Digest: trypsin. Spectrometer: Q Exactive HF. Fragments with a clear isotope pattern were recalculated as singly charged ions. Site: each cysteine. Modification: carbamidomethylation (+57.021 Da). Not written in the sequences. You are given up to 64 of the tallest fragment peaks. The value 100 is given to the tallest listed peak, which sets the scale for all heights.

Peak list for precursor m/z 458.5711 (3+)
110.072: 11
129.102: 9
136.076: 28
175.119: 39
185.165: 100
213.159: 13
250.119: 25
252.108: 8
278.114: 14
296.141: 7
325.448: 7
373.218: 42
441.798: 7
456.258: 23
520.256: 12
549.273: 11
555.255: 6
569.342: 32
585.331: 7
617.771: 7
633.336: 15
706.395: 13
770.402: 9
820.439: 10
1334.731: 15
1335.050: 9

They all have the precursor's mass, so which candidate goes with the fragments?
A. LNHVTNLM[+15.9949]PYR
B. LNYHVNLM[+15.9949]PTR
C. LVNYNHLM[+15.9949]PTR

LVNYNHLM[+15.9949]PTR, choice C. The matched b and y ions number 1 for A, 4 for B and 6 for C.

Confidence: 99%
Peak annotations: a2 = 185.165, y3 = 373.218, y1 = 175.119, y5-CH4SO = 569.342, Y immonium = 136.076, internal NY-CO = 250.119, y4-CH4SO = 456.258, y5 = 633.336, internal NY = 278.114, b2 = 213.159, y6-CH4SO = 706.395, y4 = 520.256, H immonium = 110.072, y7-CH4SO = 820.439, y6 = 770.402, internal NH = 252.108